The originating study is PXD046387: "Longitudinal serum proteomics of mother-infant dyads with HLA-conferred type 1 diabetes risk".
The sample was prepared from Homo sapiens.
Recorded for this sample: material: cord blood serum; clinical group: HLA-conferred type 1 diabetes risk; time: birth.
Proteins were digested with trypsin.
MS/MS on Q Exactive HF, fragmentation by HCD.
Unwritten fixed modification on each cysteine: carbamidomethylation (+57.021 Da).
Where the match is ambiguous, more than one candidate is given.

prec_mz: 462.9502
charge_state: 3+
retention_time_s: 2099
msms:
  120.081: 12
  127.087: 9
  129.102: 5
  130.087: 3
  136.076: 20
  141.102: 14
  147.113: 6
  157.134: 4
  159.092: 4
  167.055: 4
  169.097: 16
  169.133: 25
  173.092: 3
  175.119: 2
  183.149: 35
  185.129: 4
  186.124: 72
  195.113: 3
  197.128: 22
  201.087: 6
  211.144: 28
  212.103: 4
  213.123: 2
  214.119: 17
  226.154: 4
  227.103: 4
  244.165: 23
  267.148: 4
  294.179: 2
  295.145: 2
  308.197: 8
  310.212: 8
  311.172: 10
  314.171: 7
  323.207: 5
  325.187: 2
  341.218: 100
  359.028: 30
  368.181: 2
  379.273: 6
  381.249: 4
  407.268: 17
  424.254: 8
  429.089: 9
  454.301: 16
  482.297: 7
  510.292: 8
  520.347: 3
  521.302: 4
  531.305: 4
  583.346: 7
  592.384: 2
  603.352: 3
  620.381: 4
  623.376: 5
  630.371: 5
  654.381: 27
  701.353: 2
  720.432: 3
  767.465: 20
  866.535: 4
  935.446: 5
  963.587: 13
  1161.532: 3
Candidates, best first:
1. NVPLPVIAELPPK | 99%
Mods: none
Monoisotopic mass: 1385.8282 Da
Precursor error: +0.4 ppm
Explained intensity: 76%
Bond coverage: 11 of 12
Interpreted peaks: {"147.11": "y1+ +K", "244.17": "y2+ +P", "341.22": "y3+ +P", "454.30": "y4+ +L", "583.35": "y5+ +E", "654.38": "y6+ +A", "767.47": "y7+ +I", "866.54": "y8+ +V", "963.59": "y9+ +P", "482.30": "y9++", "214.12": "b2+ +NV", "311.17": "b3+ +P", "424.25": "b4+ +L", "521.30": "b5+ +P", "620.38": "b6+ +V", "129.10": "y1-H2O+", "130.09": "y1-NH3+", "226.15": "y2-H2O+", "323.21": "y3-H2O+", "603.35": "b6-NH3+", "186.12": "a2+", "592.38": "a6+", "157.13": "int IA-CO", "169.13": "int VP-CO", "173.09": "int AE-CO", "183.15": "int PL-CO", "185.13": "int IA", "195.11": "int PP", "197.13": "int VP", "201.09": "int AE", "211.14": "int PL", "308.20": "int PLP", "310.21": "int VPL", "314.17": "int IAE", "381.25": "int PVIA", "407.27": "int VPLP", "510.29": "int PVIAE", "520.35": "int PLPVI", "623.38": "int PVIAEL"}